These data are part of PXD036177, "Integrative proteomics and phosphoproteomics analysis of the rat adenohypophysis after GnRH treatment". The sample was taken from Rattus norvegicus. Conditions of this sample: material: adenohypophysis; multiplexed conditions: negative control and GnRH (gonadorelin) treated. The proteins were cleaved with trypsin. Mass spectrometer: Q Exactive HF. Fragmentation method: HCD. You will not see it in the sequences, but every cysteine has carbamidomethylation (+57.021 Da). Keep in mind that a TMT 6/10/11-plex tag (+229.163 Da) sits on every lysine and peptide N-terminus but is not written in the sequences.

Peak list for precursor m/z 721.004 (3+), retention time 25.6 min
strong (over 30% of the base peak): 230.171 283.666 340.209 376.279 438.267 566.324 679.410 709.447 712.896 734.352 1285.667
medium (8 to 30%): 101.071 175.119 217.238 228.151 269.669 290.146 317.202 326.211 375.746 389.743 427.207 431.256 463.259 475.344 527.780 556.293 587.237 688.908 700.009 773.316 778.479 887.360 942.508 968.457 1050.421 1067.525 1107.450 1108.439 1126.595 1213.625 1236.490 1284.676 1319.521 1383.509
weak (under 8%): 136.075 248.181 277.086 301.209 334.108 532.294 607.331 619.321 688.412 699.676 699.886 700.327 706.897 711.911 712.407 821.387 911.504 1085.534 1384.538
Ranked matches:
  AHQLVM[Oxidation]EGYNWCHDR: 99%
PTMs: oxidation on M6; Molecular formula: C90[13C]4H138N27[15N]O27S2; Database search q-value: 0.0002; Stretches of unproven order: none
Explained peaks:
- y1, 175.119
- y2, 290.146
- y3, 427.207
- y4, 587.237
- y5, 773.316
- y6, 887.360
- y7, 1050.421
- y8, 1107.450
- y9, 1236.490
- b1, 301.209
- b2, 438.267
- b3, 566.324
- b3²⁺, 283.666
- b4, 679.410
- b4²⁺, 340.209
- b5, 778.479
- b5²⁺, 389.743
- b6²⁺, 463.259
- b7²⁺, 527.780
- b8²⁺, 556.293
- y10-CH4SO, 1319.521
- int(M[Oxidation]E), 277.086
- int(M[Oxidation]EG), 334.108
- immonium Q, 101.071
- immonium Y, 136.075
- intact tag, 230.171
Probable co-eluting peptide: SGGTSDSFVK, 2+, precursor 721.90. Ions: y1 376.279, y2 475.344, b4 532.294, b5 619.321, y4 709.447, b6 734.352, b7 821.387, y6 911.504, b8 968.457, b9 1067.525, y9 1126.595